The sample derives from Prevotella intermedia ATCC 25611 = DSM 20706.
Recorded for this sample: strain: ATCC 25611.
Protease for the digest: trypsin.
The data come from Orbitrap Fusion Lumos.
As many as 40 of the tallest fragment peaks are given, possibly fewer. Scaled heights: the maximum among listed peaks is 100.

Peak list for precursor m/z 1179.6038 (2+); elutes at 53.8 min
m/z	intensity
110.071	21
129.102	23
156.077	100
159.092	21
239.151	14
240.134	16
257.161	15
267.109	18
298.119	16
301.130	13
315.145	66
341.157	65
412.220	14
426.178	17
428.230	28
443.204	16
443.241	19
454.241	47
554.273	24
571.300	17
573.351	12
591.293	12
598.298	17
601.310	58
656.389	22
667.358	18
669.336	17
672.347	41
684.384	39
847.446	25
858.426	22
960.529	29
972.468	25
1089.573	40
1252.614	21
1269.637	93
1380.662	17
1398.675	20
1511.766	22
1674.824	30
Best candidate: KQWQIYIEPSINWAFLGQH
Certainty: very strong
Modified residues: none; Chemical formula: C113H160N28O28; Calculated monoisotopic mass: 2357.1957 Da; Mass error: -1.1 ppm; Precursor neutral mass: 2357.193 Da; Termini: one end was not made by the enzyme
Peak annotations: 156.077 -> y1, 341.157 -> y3, 454.241 -> y4, 601.310 -> y5, 672.347 -> y6, 858.426 -> y7, 972.468 -> y8, 1269.637 -> y11, 1398.675 -> y12, 1511.766 -> y13, 1674.824 -> y14, 257.161 -> b2, 443.241 -> b3, 571.300 -> b4, 684.384 -> b5, 847.446 -> b6, 960.529 -> b7, 1089.573 -> b8, 267.109 -> y2-NH3, 1252.614 -> y11-NH3, 1380.662 -> y12-H2O, 239.151 -> b2-H2O, 240.134 -> b2-NH3, 554.273 -> b4-NH3, 667.358 -> b5-NH3, 656.389 -> a5, 301.130 -> int NW, 315.145 -> int QW, 412.220 -> int PSIN, 428.230 -> int WQI, 443.204 -> int QWQ, 591.293 -> int WQIY, 598.298 -> int PSINW, 669.336 -> int PSINWA, 110.071 -> immonium H, 159.092 -> immonium W